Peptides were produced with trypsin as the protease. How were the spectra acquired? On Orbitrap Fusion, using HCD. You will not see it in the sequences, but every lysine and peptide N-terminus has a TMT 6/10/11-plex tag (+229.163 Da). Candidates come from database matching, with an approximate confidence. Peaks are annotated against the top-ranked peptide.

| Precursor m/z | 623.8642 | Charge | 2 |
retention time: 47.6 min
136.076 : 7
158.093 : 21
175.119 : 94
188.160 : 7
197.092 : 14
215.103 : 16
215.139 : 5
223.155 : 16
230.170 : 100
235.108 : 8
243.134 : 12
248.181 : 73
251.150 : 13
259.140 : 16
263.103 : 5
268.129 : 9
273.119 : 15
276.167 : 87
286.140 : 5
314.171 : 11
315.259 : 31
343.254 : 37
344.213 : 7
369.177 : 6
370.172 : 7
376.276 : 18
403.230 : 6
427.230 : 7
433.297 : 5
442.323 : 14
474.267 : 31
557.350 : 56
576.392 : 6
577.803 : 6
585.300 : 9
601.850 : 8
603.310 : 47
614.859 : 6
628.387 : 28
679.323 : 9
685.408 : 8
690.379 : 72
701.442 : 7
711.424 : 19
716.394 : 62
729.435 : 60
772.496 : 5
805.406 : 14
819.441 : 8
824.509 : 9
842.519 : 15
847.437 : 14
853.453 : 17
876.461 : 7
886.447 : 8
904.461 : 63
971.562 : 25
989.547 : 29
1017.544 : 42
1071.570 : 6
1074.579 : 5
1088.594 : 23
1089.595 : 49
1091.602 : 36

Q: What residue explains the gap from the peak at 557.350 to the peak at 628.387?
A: The residue matching the gap of 71.037 is alanine (A), residue mass 71.037.

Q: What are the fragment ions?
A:
230.170  whole tag
175.119  y(1)
276.167  y(2)
690.379  y(6)
729.435  b(5)
557.350  b(3)
343.254  b(1)
315.259  a(1)
628.387  b(4)
971.562  b(7)
158.093  y(1)-NH3
711.424  b(5)-H2O
259.140  y(2)-NH3
215.103  VD internal
842.519  b(6)
805.406  y(7)
442.323  b(2)
243.134  IE internal
824.509  b(6)-H2O
701.442  a(5)
614.859  parent-H2O^2
286.140  VDA internal
215.139  TI internal

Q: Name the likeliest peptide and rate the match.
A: IVDATIETR (0.99)

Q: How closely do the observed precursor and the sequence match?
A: Using the theoretical m/z of 623.8639, one obtains an error of +0.6 ppm.